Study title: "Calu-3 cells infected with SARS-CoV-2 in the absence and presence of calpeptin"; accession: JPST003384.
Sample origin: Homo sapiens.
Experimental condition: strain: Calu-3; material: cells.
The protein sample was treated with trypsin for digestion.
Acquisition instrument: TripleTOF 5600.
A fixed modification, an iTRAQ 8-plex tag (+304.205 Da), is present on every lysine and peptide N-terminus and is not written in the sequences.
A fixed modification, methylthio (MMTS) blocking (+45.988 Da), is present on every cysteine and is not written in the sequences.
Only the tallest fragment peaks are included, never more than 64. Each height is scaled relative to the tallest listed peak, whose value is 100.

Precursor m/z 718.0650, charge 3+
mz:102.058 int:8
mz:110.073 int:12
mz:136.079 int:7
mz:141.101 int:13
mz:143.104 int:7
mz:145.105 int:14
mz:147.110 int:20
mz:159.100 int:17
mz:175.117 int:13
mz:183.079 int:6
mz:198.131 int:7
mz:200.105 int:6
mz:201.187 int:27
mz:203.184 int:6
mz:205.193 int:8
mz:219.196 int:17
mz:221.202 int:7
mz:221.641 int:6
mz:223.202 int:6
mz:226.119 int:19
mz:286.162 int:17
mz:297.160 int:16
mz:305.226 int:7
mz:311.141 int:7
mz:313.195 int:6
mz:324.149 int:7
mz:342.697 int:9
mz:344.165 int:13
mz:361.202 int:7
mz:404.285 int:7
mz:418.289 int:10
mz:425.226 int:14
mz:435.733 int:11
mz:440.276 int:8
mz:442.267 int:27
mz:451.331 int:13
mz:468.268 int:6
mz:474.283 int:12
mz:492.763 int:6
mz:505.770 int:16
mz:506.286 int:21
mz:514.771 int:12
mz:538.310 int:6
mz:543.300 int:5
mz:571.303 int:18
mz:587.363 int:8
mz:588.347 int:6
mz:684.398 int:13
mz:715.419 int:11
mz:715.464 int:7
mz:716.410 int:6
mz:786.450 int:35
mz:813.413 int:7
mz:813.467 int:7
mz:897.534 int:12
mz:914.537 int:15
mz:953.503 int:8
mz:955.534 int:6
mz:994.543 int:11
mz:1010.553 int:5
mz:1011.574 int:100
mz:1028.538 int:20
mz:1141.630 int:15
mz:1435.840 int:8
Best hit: HEIEGTGLPQAQLLWR [99%]
Modified residues: only the fixed ones | Chemical formula: C90[13C]7H154N27[15N]O27 | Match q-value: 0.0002 | Protein: Protein Niban 2 (NIBAN2, Q96TA1) | Precursor neutral mass: 2151.173 Da | Residues whose order the peaks leave open: E4-G5, T6-G7
Peak assignments: 110.073 [immonium H]; 175.117 [y1]; 200.105 [internal-QA]; 221.641 [b1++]; 226.119 [internal-PQ]; 286.162 [b2++]; 342.697 [b3++]; 344.165 [y2-NH3]; 361.202 [y2]; 435.733 [b5++]; 442.267 [b1]; 474.283 [y3]; 505.770 [b7-H2O++]; 506.286 [y8++]; 514.771 [b7++]; 571.303 [b8++]; 587.363 [y4]; 684.398 [b3]; 715.419 [y5]; 786.450 [y6]; 914.537 [y7]; 953.503 [b6-H2O]; 994.543 [y8-NH3]; 1011.574 [y8]; 1028.538 [b7]; 1141.630 [b8]